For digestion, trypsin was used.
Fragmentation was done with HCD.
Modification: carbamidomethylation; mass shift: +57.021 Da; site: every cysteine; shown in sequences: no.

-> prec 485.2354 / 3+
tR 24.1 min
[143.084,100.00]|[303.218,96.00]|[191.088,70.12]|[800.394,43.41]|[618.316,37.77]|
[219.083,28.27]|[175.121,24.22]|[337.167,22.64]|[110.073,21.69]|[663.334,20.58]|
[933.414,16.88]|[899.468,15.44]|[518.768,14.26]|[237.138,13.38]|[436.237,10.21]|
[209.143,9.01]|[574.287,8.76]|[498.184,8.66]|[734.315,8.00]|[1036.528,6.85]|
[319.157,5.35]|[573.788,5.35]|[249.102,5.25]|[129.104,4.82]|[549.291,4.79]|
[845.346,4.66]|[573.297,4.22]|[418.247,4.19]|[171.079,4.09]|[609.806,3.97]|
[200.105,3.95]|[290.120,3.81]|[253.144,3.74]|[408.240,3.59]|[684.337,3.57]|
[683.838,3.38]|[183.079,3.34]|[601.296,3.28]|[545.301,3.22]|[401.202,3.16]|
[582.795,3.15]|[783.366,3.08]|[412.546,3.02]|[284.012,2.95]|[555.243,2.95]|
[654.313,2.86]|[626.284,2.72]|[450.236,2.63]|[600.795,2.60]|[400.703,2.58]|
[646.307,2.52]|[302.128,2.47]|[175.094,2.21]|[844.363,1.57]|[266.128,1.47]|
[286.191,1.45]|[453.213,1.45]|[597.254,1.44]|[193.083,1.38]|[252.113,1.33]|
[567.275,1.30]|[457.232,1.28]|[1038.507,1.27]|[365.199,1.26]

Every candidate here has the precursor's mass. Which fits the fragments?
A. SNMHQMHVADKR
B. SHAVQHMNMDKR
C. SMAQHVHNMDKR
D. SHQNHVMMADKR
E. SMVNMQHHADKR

(C)
The b and y ion matches total 4 for A, 7 for B, 19 for C, 4 for D and 6 for E.

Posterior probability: 99%
Annotation: imm(H) 110.073 | y1 175.121 | a2 191.088 | internal-AQ 200.105 | internal-HV-CO 209.143 | b2 219.083 | internal-HV 237.138 | internal-HN 252.113 | internal-QH 266.128 | y2-NH3 286.191 | b3 290.120 | y2 303.218 | internal-AQH 337.167 | internal-QHV 365.199 | y6^2 400.703 | y10^3 412.546 | y3 418.247 | internal-AQHV 436.237 | y7^2 450.236 | b8^2 453.213 | internal-HNMD 498.184 | y8^2 518.768 | y4 549.291 | b5 555.243 | y9-H2O^2 573.788 | y9-NH3^2 574.287 | y9^2 582.795 | y10-NH3^2 609.806 | y10^2 618.316 | y5-NH3 646.307 | b6 654.313 | y5 663.334 | y11^2 683.838 | y11^2 iso1 684.337 | y6-NH3 783.366 | y6 800.394 | y7 899.468 | y8 1036.528